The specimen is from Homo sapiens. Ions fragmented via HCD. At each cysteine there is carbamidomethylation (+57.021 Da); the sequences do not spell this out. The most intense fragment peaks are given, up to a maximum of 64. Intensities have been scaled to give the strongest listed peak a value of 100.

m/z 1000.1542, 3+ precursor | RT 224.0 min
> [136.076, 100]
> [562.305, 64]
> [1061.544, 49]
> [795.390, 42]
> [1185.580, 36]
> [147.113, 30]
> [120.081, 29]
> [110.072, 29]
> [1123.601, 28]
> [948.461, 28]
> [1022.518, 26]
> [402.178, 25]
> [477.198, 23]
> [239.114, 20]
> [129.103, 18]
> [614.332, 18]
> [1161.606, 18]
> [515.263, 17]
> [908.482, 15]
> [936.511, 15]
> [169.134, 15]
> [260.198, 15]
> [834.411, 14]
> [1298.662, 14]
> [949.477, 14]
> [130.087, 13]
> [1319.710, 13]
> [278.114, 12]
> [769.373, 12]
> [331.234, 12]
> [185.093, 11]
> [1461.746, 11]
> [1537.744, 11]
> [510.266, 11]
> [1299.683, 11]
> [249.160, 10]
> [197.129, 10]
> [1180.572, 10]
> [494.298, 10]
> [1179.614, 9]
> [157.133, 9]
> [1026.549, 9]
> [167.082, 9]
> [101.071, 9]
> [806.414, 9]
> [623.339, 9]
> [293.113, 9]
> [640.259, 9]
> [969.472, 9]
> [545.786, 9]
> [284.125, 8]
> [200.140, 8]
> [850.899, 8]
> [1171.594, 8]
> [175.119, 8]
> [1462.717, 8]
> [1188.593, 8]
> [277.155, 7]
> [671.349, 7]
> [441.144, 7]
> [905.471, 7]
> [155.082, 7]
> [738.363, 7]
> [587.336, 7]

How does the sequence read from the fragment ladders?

The precursor ion (m/z 1000.1542, charge 3+) has a neutral mass of 2997.441 Da.

Beginning at water plus a proton (19.018), read the y ions from the C-terminus:
y1 147.113: +128.095 = K
y2 260.198: +113.085 = L/I
y3 331.234: +71.036 = A
y4 494.298: +163.064 = Y
y5 623.339: +129.041 = possibly E
y6 738.363: +115.024 = D
y7 795.390: +57.027 = G
y8 908.482: +113.092 = L/I
y9 1022.518: +114.036 = N
y10 1185.580: +163.062 = Y
y11 1298.662: +113.082 = L/I
Step from the final y ion to the whole peptide (MH+): 1699.79 = residues left unassigned

The b-ion series, read from the N-terminus, with a start of 1.007 (one proton):
b2 239.114: +238.107 = a gap, perhaps H + T
b3 402.178: +163.064 = Y
b4 515.263: +113.085 = L/I
b5 614.332: +99.069 = V
b6 671.349: +57.017 = G
b7 834.411: +163.062 = Y
b8 948.461: +114.050 = N
b9 1061.544: +113.083 = L/I
b? 1537.744: +476.200 = residues left unassigned

Given the precursor mass, the b ion at 1537.744 and the y ion at 1298.662 break bonds that are 163.05 apart: Y

From these steps alone: (238.107 Da)YLVGYNL(476.200 Da)YLYNLGD(129.041 Da)YALK. Leu and Ile weigh the same, so both are written L.

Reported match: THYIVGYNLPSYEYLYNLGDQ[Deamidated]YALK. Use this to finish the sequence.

238.107 Da is TH, whose residues add up to 238.107.
476.200 Da is PSYE, whose residues add up to 476.191.
129.041 Da is Q[Deamidated], whose residues add up to 129.043.
Total: 2997.444 Da calculated, 2997.441 Da from the precursor.

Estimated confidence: 99%
Matched peaks: 110.072: immonium H; 129.103: y1-H2O; 130.087: y1-NH3; 136.076: immonium Y; 147.113: y1; 167.082: internal-PS-H2O; 185.093: internal-PS; 239.114: b2; 249.160: internal-YI-CO; 260.198: y2; 277.155: internal-YI; 278.114: internal-YN; 293.113: internal-YE; 331.234: y3; 402.178: b3; 477.198: internal-PSYE; 494.298: y4; 515.263: b4; 614.332: b5; 623.339: y5; 640.259: internal-PSYEY; 671.349: b6; 738.363: y6; 769.373: b13++; 795.390: y7; 834.411: b7; 850.899: b14++; 908.482: y8; 948.461: b8; 969.472: y16++; 1022.518: y9; 1061.544: b9; 1185.580: y10; 1298.662: y11; 1461.746: y12; 1537.744: b13